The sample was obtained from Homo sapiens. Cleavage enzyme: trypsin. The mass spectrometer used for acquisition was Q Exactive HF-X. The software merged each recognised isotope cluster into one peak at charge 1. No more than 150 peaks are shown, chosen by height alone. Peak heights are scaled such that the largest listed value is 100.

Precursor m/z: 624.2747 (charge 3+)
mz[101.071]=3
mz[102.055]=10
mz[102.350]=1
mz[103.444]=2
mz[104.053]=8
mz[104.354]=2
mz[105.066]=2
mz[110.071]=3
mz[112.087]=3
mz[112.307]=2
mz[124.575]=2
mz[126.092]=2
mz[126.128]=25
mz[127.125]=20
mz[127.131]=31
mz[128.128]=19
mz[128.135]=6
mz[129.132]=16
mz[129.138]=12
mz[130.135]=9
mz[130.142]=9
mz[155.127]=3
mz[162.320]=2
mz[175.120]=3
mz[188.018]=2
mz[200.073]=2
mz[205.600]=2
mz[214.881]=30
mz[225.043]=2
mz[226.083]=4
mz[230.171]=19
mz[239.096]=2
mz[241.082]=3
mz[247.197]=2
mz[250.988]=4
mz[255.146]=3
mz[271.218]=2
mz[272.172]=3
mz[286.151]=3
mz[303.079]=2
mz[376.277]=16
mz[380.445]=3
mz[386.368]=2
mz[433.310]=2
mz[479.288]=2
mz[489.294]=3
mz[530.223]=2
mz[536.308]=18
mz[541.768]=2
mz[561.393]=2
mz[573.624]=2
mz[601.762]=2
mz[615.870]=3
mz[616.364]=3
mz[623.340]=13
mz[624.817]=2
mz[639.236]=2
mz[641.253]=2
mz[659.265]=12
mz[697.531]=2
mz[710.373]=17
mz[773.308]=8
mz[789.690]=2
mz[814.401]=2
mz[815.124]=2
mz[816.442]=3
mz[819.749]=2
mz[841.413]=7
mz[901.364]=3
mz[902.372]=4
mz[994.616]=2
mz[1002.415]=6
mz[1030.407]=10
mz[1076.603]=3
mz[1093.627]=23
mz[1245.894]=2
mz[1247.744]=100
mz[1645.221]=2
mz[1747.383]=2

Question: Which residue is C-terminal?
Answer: Lysine, written K.

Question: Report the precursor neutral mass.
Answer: By the relation M = (m/z − 1.00728) × 3, M is 1869.802 Da.

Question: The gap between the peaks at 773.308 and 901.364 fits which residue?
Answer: The spacing of 128.056 matches glutamine (Q), whose residue mass is 128.059.

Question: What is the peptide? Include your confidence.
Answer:
  ERDEENQEMSSC(cam)K(tmt)	secure, 99%

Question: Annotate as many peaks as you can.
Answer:
immonium Q: 101.071
a1+: 102.055
immonium M: 104.053
immonium R-NH3: 112.087
tag reporter: 126.128
tag reporter: 127.125
tag reporter: 127.131
tag reporter: 128.128
tag reporter: 128.135
tag reporter: 129.132
tag reporter: 129.138
tag reporter: 130.135
tag reporter: 130.142
cleaved tag: 230.171
b2+: 286.151
y1+: 376.277
b4+: 530.223
y2+: 536.308
b5-H2O+: 641.253
b5+: 659.265
y4+: 710.373
b6+: 773.308
y5+: 841.413
b7+: 901.364
a8+: 1002.415
b8+: 1030.407

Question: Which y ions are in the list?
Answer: y1, y2, y4 and y5.

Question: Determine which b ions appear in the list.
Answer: b2, b4, b5, b6, b7 and b8.